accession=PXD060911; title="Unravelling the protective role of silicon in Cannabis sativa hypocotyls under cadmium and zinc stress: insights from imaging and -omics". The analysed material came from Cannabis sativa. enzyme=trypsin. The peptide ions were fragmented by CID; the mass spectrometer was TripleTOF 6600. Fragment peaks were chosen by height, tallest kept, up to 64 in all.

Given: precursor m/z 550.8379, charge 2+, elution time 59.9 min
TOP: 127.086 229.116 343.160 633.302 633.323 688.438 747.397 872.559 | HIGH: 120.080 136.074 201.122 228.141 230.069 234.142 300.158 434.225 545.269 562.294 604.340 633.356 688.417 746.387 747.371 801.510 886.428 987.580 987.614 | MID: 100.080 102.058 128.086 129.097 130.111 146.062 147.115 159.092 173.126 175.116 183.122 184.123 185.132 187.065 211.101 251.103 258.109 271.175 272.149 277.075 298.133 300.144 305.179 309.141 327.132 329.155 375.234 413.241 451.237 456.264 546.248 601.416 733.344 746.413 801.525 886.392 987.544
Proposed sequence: LDALSILSLR
Probability correct: 99%
Other possibilities: none in contention
Chemical formula: C49H89N13O15
Error: +1.0 ppm
Explained intensity: 27%
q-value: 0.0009
Annotation: 175.116: y1; 201.122: a2; 229.116: b2; 271.175: y2-NH3; 300.158: b3; 375.234: y3; 413.241: b4; 688.438: y6; 801.525: y7; 872.559: y8; 987.580: y9